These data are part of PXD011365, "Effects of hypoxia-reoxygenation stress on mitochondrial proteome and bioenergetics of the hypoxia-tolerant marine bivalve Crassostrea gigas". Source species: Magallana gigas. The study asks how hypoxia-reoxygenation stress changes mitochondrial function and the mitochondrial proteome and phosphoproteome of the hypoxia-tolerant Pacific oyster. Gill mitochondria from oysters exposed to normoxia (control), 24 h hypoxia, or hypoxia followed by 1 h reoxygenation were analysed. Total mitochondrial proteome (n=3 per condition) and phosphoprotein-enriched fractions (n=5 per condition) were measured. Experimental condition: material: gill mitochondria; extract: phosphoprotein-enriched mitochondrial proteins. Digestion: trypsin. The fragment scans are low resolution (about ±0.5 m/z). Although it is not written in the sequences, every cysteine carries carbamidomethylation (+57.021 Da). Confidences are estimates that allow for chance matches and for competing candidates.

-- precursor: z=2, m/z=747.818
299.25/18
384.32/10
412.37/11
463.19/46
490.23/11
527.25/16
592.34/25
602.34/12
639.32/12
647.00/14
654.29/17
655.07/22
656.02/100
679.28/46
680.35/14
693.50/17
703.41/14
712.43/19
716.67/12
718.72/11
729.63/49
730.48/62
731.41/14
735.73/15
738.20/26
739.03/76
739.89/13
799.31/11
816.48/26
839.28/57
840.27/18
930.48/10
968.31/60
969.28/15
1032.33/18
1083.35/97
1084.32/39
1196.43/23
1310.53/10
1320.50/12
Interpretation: ALNLDECSECQR
Estimated probability: 0.99
PTMs: only the fixed ones
Cleavages seen: 10 of 11
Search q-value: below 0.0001
Residues whose order the peaks leave open: C10-Q11
Peak labels: 299.25 is b3+; 384.32 is a4+; 412.37 is b4+; 463.19 is y3+; 527.25 is b5+; 592.34 is y4+; 639.32 is b6-NH3+; 656.02 is y10++; 679.28 is y5+; 680.35 is y5+ iso1; 703.41 is y11-H2O++; 712.43 is y11++; 739.03 is p-H2O++; 799.31 is b7-NH3+; 839.28 is y6+; 840.27 is y6+ iso1; 968.31 is y7+; 969.28 is y7+ iso1; 1032.33 is b9+; 1083.35 is y8+; 1084.32 is y8+ iso1; 1196.43 is y9+; 1310.53 is y10+; 1320.50 is b11+